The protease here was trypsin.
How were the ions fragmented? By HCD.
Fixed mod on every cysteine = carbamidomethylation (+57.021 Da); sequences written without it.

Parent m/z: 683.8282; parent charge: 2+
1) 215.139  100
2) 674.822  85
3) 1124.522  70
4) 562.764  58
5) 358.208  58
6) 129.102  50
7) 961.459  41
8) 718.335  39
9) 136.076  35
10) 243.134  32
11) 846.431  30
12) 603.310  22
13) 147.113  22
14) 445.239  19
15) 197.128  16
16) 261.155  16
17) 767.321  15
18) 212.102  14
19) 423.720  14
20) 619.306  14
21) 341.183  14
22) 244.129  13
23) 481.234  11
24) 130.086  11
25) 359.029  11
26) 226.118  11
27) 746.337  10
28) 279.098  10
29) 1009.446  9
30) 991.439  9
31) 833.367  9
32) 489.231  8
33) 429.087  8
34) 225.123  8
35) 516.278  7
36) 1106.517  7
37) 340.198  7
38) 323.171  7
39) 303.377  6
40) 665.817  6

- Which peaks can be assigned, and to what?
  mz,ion
147.113,y1
261.155,y2
358.208,y3
445.239,y4
516.278,y5
603.310,y6
718.335,y7
846.431,y8
423.720,y8++
961.459,y9
481.234,y9++
1124.522,y10
562.764,y10++
619.306,y11++
243.134,b2
1009.446,b9
129.102,y1-H2O
130.086,y1-NH3
244.129,y2-NH3
340.198,y3-H2O
341.183,y3-NH3
225.123,b2-H2O
746.337,b6-H2O
833.367,b7-H2O
991.439,b9-H2O
215.139,a2
674.822,precursor-H2O++
212.102,int(PN)
279.098,int(YD)
136.076,Imm-Y

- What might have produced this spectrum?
  - EIYDKDSASPNK - high, 99%

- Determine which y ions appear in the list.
  y1, y2, y3, y4, y5, y6, y7, y8, y9, y10 and y11.

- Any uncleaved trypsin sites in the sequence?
  Missed cleavage count: 1; located after K5.